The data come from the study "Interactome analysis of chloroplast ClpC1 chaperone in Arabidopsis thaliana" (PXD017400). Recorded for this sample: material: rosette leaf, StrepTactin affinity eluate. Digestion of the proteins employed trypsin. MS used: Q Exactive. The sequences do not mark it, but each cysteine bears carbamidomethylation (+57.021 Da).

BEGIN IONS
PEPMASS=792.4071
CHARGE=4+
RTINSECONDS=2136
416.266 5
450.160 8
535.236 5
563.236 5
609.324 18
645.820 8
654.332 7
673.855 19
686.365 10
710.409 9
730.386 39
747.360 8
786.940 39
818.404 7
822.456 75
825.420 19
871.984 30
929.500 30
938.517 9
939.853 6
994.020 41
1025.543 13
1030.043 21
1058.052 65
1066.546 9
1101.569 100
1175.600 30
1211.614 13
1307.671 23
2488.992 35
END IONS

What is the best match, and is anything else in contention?
- YGNDIAIAFSGAEDVALIEYAHLTGRPFR [99%]

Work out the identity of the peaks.
y(10)^2+ (609.324) | y(11)^2+ (673.855) | y(12)^2+ (730.386) | y(13)^2+ (786.940) | y(14)^2+ (822.456) | y(15)^2+ (871.984) | y(16)^2+ (929.500) | y(17)^2+ (994.020) | y(19)^2+ (1058.052) | y(20)^2+ (1101.569) | b(4) (450.160) | b(5) (563.236) | b(7) (747.360) | b(8) (818.404)

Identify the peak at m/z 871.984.
That peak, m/z 871.984, is y(15)^2+: the last 15 residues (VALIEYAHLTGRPFR), charge 2+.

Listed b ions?
b4, b5, b7 and b8.

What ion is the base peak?
The annotation at m/z 1101.569 is y(20)^2+, which stands for the last 20 residues (SGAEDVALIEYAHLTGRPFR), charge 2+.